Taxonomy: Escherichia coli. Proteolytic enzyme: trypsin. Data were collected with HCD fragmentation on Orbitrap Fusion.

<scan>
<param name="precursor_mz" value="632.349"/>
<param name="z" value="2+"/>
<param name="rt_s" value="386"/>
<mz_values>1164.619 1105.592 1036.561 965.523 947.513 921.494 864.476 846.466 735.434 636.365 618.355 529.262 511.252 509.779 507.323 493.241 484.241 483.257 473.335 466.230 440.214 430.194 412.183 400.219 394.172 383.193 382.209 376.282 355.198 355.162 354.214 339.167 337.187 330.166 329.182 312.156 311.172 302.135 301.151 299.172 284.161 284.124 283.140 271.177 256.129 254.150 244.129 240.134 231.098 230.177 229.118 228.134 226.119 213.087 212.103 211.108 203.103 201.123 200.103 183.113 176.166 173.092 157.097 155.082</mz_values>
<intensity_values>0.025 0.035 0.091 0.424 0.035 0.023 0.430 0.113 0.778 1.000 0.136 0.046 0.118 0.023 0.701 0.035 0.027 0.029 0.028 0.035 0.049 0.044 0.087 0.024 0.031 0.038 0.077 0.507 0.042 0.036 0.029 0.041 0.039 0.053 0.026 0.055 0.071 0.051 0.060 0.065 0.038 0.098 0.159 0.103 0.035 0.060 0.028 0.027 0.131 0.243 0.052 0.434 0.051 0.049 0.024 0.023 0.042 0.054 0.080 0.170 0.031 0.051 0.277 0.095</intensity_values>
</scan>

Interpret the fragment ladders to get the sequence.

The precursor appears at m/z 632.349 with charge 2+; its neutral mass is 1262.683 Da.

y fragments, read from the C-terminus, starting with one water and one proton (19.018):
y1 376.282: +357.264 = K(+229.16)
y2 507.323: +131.041 = M
y3 636.365: +129.042 = E
y4 735.434: +99.069 = V
y5 864.476: +129.042 = E
y6 965.523: +101.047 = T
y7 1036.561: +71.038 = A
y ion 1164.619: +128.058 = a gap (could be Q, or A + G, in either order)
Delta mass, final y ion to intact peptide (MH+): 99.07 = V

Take a proton (1.007) as the start and read the b series from the N-terminus:
b ion 157.097: +156.090 = a gap (could be R, or G + V, in either order)
b ion 228.134: +71.037 = A
b ion 299.172: +71.038 = A
b ion 400.219: +101.047 = T
b ion 529.262: +129.043 = E

Joining the ladders at b 157.097 and y 1164.619: 57.02 = G

The spectrum matches VGAATEVEMK(+229.16), whose calculated mass is 1262.674 Da.

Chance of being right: 0.99
Labelled peaks: y(1)+ (376.282); y(2)+ (507.323); y(3)+ (636.365); y(4)+ (735.434); y(5)+ (864.476); y(6)+ (965.523); y(6)++ (483.257); y(7)+ (1036.561); y(9)+ (1164.619); b(2)+ (157.097); b(3)+ (228.134); b(4)+ (299.172); b(5)+ (400.219); b(6)+ (529.262); y(3)-H2O+ (618.355); y(5)-H2O+ (846.466); y(6)-H2O+ (947.513); y(7)-H2O++ (509.779); b(5)-H2O+ (382.209); b(6)-H2O+ (511.252); a(4)+ (271.177); internal-AT-H2O (155.082); internal-AT (173.092); internal-GAA (200.103); internal-EV-CO (201.123); internal-TE-CO (203.103); internal-EV-H2O (211.108); internal-TE-H2O (213.087); internal-AAT-H2O (226.119); internal-EV (229.118); internal-TE (231.098); internal-AAT (244.129); internal-ATE-H2O (284.124); internal-GAAT (301.151); internal-ATE (302.135); internal-TEV-H2O (312.156); internal-TEV (330.166)